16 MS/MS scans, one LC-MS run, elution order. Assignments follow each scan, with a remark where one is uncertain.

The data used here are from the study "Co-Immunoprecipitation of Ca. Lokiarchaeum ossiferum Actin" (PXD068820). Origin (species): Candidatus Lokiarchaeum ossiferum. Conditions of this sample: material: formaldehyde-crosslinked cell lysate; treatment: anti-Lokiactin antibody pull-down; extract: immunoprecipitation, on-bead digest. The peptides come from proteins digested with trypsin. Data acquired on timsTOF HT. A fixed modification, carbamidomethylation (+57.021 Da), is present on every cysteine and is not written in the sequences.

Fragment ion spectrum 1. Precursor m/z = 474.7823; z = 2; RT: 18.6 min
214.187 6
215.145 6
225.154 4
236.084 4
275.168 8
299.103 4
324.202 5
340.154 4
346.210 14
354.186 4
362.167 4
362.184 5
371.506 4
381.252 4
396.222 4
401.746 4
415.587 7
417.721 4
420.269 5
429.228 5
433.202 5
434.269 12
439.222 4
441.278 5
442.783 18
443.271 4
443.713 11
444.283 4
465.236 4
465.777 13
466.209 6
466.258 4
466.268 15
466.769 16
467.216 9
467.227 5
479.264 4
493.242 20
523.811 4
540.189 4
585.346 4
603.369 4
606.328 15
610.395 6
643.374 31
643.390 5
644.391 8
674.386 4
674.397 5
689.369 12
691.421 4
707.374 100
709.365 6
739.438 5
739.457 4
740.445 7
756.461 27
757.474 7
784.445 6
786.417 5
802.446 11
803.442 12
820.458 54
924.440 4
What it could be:
1. KLTIM[Oxidation]AQK 0.99
Monoisotopic mass: 947.5474 Da
Bond coverage: 7 of 7
Assigned peaks:
| m/z | ion |
|---|---|
| 275.168 | y2 |
| 346.210 | y3 |
| 354.186 | y6 2+ |
| 442.783 | precursor-CH4SO 2+ |
| 465.777 | precursor-H2O 2+ |
| 466.268 | precursor-NH3 2+ |
| 466.769 | precursor-NH3 2+ isotope |
| 493.242 | y4 |
| 585.346 | b5-H2O |
| 606.328 | y5 |
| 643.374 | y6-CH4SO |
| 674.386 | b6 |
| 689.369 | y6-H2O |
| 707.374 | y6 |
| 756.461 | y7-CH4SO |
| 784.445 | b7-H2O |
| 802.446 | b7 |
| 803.442 | y7-NH3 |
| 820.458 | y7 |

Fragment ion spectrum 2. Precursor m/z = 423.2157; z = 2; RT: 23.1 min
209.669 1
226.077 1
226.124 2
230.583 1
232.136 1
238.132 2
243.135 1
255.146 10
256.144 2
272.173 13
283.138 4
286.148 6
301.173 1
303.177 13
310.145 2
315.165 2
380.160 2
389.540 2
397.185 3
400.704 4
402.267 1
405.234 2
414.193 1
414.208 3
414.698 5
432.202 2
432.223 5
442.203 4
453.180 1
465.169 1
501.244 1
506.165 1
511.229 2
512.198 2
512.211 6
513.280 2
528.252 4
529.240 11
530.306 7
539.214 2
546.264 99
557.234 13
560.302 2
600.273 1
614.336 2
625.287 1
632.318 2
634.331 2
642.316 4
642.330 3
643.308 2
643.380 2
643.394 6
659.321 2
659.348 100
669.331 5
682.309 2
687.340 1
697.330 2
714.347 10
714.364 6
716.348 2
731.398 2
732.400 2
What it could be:
1. WEVGGAAR 0.40
2. anything else 0.60
Assigned peaks:
| m/z | ion |
|---|---|
| 397.185 | b3-H2O |
| 414.208 | precursor-H2O 2+ |
| 414.698 | precursor-NH3 2+ |
| 501.244 | a5 |
| 511.229 | b5-H2O |
| 513.280 | y6-NH3 |
| 529.240 | b5 |
| 530.306 | y6 |
| 600.273 | b6 |
| 642.316 | y7-NH3 |
| 659.348 | y7 |

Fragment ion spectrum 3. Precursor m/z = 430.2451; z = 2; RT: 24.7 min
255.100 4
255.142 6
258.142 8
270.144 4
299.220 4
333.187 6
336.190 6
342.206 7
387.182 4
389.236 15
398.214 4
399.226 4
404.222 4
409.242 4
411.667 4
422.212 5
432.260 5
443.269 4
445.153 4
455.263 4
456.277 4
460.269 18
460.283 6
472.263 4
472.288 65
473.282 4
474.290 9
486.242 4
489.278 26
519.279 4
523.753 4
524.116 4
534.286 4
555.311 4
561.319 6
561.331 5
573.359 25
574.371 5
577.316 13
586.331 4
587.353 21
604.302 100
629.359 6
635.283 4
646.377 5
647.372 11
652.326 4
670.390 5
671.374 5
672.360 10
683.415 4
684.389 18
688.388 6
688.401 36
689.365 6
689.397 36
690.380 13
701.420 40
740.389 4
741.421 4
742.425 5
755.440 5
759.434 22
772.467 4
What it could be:
1. SAQIALEK 0.85
2. anything else 0.15
Monoisotopic mass: 858.4811 Da
Bond coverage: 5 of 7
Species: Candidatus Lokiarchaeum
Assigned peaks:
| m/z | ion |
|---|---|
| 258.142 | y2-H2O |
| 342.206 | y6-H2O 2+ |
| 389.236 | y3 |
| 460.283 | y4 |
| 573.359 | y5 |
| 683.415 | y6-H2O |
| 684.389 | y6-NH3 |
| 701.420 | y6 |
| 755.440 | y7-NH3 |
| 772.467 | y7 |
Probable co-eluting peptide: AWDGVSAR/2 at m/z 431.21, with y3 333.187, y4 432.260, y5 489.278, y6 604.302

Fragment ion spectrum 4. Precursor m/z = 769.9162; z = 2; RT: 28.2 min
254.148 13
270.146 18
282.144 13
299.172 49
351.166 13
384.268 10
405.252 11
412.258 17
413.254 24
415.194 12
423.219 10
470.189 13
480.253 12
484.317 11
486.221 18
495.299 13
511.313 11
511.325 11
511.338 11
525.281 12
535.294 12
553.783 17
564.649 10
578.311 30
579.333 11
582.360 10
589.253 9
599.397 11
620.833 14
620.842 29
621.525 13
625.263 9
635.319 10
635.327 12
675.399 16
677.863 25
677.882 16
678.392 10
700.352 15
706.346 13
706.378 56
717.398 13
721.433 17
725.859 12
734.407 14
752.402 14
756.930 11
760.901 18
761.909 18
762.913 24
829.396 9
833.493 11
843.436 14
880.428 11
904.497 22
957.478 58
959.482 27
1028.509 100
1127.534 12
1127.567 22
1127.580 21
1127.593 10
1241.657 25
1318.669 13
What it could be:
1. ANLIVANHAGSSISGK 0.99
Monoisotopic mass: 1537.8213 Da
Bond coverage: 9 of 15
Species: Candidatus Lokiarchaeum
Assigned peaks:
| m/z | ion |
|---|---|
| 282.144 | b3-NH3 |
| 299.172 | b3 |
| 412.258 | b4 |
| 511.325 | b5 |
| 578.311 | y6 |
| 582.360 | b6 |
| 620.833 | y13 2+ |
| 635.327 | y7 |
| 678.392 | b7-H2O |
| 706.378 | y8 |
| 734.407 | y15 2+ |
| 760.901 | precursor-H2O 2+ |
| 843.436 | y9 |
| 904.497 | b9 |
| 957.478 | y10 |
| 1028.509 | y11 |
| 1127.580 | y12 |
| 1318.669 | b14-NH3 |

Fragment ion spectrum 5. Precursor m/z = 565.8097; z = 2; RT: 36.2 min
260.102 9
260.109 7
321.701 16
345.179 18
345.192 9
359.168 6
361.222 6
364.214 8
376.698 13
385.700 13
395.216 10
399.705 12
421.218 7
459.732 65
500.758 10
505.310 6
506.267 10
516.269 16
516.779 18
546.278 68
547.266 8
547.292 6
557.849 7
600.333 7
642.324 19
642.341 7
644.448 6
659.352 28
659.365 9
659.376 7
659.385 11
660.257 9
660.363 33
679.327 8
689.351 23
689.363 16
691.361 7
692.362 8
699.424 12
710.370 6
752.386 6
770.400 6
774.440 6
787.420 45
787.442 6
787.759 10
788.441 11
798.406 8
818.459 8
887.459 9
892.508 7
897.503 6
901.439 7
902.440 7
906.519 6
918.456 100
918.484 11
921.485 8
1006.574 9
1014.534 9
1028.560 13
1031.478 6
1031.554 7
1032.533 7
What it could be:
1. VLMQISHFR 0.99
Monoisotopic mass: 1129.6066 Da
Bond coverage: 5 of 8
Species: Candidatus Lokiarchaeum
Assigned peaks:
| m/z | ion |
|---|---|
| 385.700 | y6-NH3 2+ |
| 459.732 | y7 2+ |
| 516.269 | y8 2+ |
| 546.278 | y4 |
| 642.341 | y5-NH3 |
| 659.365 | y5 |
| 770.400 | y6-NH3 |
| 787.420 | y6 |
| 901.439 | y7-NH3 |
| 902.440 | y7-NH3 isotope |
| 918.456 | y7 |
| 1014.534 | y8-NH3 |
| 1031.554 | y8 |

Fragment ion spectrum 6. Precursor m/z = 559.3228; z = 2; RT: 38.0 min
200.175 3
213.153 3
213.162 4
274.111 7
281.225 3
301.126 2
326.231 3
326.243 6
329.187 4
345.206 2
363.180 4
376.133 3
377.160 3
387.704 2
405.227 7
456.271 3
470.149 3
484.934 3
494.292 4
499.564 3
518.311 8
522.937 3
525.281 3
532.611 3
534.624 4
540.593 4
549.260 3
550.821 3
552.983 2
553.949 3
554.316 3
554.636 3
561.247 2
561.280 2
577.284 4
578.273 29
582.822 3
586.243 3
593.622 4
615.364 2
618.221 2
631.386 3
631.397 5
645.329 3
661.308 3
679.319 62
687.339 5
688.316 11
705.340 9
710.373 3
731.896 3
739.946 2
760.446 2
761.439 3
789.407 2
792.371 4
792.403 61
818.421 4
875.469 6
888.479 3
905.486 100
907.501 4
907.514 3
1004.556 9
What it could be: unidentified

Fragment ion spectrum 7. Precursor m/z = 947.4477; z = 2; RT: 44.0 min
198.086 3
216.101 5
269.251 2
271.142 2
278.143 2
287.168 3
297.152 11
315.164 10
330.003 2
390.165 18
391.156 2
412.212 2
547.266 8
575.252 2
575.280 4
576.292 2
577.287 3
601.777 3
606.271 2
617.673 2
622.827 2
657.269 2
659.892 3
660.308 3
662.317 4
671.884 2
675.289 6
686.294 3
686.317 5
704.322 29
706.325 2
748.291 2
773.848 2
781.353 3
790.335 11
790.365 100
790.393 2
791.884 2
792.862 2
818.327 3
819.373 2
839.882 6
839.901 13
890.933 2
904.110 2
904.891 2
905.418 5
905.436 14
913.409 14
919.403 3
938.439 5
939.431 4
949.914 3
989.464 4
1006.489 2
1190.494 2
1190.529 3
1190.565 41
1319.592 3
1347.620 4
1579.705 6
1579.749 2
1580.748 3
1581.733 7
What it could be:
1. NTVPYEPSTPFNPSGMR 0.99
Monoisotopic mass: 1892.8727 Da
Bond coverage: 8 of 16
Species: Candidatus Lokiarchaeum
Assigned peaks:
| m/z | ion |
|---|---|
| 198.086 | b2-H2O |
| 216.101 | b2 |
| 287.168 | a3 |
| 297.152 | b3-H2O |
| 315.164 | b3 |
| 390.165 | internal-PYE |
| 412.212 | b4 |
| 547.266 | y5 |
| 575.280 | b5 |
| 660.308 | y12 2+ |
| 686.317 | b6-H2O |
| 704.322 | b6 |
| 781.353 | y14-H2O 2+ |
| 790.365 | y14 2+ |
| 839.901 | y15 2+ |
| 905.436 | y8 |
| 938.439 | precursor-H2O 2+ |
| 989.464 | b9 |
| 1006.489 | y9 |
| 1190.565 | y11 |
| 1319.592 | y12 |
| 1347.620 | b12 |
| 1579.705 | y14 |

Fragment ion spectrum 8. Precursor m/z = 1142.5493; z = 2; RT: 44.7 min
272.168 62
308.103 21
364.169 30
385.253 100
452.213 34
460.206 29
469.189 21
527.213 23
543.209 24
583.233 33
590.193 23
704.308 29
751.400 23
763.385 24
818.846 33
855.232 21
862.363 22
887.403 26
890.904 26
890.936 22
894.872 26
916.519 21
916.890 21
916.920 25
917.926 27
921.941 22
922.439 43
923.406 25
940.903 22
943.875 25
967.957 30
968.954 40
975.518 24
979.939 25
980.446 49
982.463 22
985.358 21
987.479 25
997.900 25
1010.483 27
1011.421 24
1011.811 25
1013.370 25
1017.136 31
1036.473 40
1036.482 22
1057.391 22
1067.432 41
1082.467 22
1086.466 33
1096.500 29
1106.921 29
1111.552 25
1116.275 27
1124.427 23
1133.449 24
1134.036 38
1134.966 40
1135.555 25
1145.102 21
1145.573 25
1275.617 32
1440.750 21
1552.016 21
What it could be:
1. IVITGM[Oxidation]NDQTVSSDGAYMIPR 0.90
Monoisotopic mass: 2283.0875 Da
Bond coverage: 7 of 20
Species: Candidatus Lokiarchaeum
Assigned peaks:
| m/z | ion |
|---|---|
| 272.168 | y2 |
| 385.253 | y3 |
| 922.439 | y8 |
| 979.939 | y18 2+ |
| 980.446 | y18 2+ isotope |
| 1036.473 | y19 2+ |
| 1096.500 | y10 |
| 1134.036 | precursor-NH3 2+ |
| 1275.617 | b12 |

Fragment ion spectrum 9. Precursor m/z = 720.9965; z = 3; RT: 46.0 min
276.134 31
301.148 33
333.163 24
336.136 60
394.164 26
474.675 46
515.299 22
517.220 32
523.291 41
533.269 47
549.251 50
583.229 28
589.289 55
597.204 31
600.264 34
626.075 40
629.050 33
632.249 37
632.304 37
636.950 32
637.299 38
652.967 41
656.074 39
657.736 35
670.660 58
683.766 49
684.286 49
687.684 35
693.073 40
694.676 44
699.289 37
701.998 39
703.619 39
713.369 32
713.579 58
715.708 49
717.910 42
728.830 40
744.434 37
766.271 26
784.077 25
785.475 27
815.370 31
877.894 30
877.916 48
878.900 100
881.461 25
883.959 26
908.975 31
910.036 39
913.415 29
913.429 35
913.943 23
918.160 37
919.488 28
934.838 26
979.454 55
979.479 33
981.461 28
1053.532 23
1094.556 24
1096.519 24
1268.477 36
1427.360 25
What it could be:
1. GFMAGADIATMKPMDYEQGK 0.60
2. anything else 0.40
Assigned peaks:
| m/z | ion |
|---|---|
| 336.136 | b3 |
| 517.220 | b6-H2O |
| 632.249 | b7-H2O |
| 637.299 | b13-H2O 2+ |
| 652.967 | y18 3+ |
| 877.916 | y16 2+ |
| 913.429 | y17 2+ |

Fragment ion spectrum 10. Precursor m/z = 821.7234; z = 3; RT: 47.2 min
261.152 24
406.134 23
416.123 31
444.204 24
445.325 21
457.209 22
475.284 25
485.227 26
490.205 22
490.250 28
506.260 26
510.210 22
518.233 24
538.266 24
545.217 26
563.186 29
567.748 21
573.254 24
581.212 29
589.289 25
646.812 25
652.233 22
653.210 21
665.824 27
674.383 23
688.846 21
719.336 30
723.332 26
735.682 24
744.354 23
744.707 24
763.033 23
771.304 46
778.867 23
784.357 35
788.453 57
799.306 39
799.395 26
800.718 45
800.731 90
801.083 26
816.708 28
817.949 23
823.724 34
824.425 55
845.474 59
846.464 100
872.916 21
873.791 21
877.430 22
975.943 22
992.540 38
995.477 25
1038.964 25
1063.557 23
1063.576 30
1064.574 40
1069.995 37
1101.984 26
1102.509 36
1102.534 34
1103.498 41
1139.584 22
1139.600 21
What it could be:
1. LFEEEADKITIEEM[Oxidation]DHWGVR 0.60
2. anything else 0.40
Assigned peaks:
| m/z | ion |
|---|---|
| 538.266 | b9 2+ |
| 719.336 | b6 |
| 872.916 | y14 2+ |
| 1101.984 | y18 2+ |

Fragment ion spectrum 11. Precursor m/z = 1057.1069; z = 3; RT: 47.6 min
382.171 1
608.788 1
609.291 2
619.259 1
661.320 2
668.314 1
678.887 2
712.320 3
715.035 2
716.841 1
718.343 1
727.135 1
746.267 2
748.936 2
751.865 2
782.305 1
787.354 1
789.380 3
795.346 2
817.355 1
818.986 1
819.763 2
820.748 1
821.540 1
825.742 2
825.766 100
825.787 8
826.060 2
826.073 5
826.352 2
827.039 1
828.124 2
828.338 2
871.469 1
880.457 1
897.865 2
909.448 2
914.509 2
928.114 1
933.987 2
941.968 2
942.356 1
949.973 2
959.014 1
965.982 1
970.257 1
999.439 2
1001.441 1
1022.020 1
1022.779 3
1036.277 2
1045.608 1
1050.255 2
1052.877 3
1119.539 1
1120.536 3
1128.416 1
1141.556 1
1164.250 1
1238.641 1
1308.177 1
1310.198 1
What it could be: unknown

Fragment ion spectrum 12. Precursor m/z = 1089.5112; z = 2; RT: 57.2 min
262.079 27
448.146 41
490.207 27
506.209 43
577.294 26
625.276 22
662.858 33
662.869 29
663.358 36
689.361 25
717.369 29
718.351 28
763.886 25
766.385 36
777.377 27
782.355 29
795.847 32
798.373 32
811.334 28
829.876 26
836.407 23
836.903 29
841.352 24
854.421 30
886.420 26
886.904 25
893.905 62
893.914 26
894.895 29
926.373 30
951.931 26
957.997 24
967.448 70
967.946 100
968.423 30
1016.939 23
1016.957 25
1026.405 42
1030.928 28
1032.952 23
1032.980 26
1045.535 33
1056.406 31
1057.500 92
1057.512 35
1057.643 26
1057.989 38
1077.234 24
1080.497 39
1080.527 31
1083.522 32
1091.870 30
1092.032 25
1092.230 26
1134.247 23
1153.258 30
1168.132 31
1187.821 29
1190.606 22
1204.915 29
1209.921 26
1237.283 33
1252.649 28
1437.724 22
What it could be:
1. LMFPVEHGVIEDWMAM[Oxidation]EK 0.75
2. LMFPVEHGVIEDWM[Oxidation]AMEK 0.25
These differ only in where the modification sits.
Species: Candidatus Lokiarchaeum
Assigned peaks under the best match:
| m/z | ion |
|---|---|
| 625.276 | y5 |
| 717.369 | b6 |
| 777.377 | b13 2+ |
| 795.847 | y13 2+ |
| 811.334 | y6 |
| 836.407 | b7-H2O |
| 854.421 | b7 |
| 893.914 | y15 2+ |
| 926.373 | y7 |
| 951.931 | b16 2+ |
| 967.448 | y16 2+ |
| 967.946 | y16 2+ isotope |
| 1032.952 | y17 2+ |
| 1057.512 | precursor-CH4SO 2+ |
| 1080.497 | precursor-H2O 2+ |
| 1252.649 | b11 |

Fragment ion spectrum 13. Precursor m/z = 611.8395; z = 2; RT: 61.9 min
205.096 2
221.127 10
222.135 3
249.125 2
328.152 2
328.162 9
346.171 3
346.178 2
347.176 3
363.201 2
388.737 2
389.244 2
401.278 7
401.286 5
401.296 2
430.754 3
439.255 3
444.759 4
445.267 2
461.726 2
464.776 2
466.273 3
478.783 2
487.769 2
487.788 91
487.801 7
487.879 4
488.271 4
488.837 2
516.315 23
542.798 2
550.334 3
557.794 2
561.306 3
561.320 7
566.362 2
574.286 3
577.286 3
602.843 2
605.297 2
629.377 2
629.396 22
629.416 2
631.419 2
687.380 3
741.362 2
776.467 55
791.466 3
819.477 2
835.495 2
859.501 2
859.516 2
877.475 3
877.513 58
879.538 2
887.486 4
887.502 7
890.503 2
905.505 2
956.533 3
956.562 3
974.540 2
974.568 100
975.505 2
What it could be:
1. TFPTFIDIIR 0.95
Monoisotopic mass: 1221.6758 Da
Bond coverage: 7 of 9
Assigned peaks:
| m/z | ion |
|---|---|
| 221.127 | a2 |
| 249.125 | b2 |
| 328.162 | b3-H2O |
| 346.178 | b3 |
| 388.737 | y6 2+ |
| 401.286 | y3 |
| 430.754 | y7-NH3 2+ |
| 439.255 | y7 2+ |
| 478.783 | y8-H2O 2+ |
| 487.788 | y8 2+ |
| 516.315 | y4 |
| 561.320 | y9 2+ |
| 574.286 | internal-PTFID |
| 602.843 | precursor-H2O 2+ |
| 629.396 | y5 |
| 776.467 | y6 |
| 859.501 | y7-H2O |
| 877.513 | y7 |
| 956.562 | y8-H2O |
| 974.568 | y8 |

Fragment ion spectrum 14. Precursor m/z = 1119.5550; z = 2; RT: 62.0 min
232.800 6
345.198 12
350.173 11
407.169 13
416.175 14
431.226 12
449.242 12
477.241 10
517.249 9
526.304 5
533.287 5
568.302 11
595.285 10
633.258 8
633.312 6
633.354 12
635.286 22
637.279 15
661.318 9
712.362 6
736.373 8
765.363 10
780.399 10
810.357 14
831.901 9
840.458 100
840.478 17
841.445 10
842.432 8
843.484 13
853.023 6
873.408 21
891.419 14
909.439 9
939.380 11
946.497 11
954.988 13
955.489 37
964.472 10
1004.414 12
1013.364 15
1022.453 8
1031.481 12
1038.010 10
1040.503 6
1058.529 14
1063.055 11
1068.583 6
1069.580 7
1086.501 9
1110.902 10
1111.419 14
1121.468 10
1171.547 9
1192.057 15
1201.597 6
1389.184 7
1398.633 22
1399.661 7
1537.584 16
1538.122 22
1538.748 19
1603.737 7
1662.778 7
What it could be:
1. DLTFVGMQFMIDPPRDEVK 0.75
2. anything else 0.25
Assigned peaks:
| m/z | ion |
|---|---|
| 449.242 | a4 |
| 477.241 | b4 |
| 595.285 | internal-PPRDE |
| 633.312 | b6 |
| 831.901 | y14 2+ |
| 840.458 | y7 |
| 954.988 | y16 2+ |
| 955.489 | y8 |
| 1022.453 | b9-NH3 |
| 1068.583 | y9 |
| 1069.580 | y9 isotope |
| 1398.633 | b12 |
| 1662.778 | y14 |

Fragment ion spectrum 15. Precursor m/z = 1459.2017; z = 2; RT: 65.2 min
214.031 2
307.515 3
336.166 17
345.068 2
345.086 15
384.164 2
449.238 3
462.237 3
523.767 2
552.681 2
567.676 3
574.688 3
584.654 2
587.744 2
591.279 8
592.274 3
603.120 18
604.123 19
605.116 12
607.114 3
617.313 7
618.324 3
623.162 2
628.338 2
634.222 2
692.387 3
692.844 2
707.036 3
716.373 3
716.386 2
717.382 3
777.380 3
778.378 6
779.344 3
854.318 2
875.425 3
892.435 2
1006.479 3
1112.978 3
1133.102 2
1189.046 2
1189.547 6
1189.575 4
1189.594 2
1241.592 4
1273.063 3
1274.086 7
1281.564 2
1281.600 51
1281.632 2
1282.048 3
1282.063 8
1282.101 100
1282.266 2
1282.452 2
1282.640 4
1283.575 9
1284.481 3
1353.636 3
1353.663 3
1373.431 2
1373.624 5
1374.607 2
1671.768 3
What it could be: unidentified

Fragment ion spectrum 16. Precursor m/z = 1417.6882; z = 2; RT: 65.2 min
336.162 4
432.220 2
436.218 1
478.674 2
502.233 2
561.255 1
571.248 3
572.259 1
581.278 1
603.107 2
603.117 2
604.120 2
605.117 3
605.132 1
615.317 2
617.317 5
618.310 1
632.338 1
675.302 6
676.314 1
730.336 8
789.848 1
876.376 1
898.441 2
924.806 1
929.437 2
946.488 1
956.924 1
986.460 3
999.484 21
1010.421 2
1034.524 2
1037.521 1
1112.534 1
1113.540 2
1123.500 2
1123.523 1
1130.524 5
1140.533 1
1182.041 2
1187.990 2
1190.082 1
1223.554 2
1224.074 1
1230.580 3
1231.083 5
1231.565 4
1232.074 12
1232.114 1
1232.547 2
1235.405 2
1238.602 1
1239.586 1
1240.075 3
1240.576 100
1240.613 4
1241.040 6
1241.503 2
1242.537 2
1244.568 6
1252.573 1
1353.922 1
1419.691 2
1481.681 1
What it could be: no peptide assigned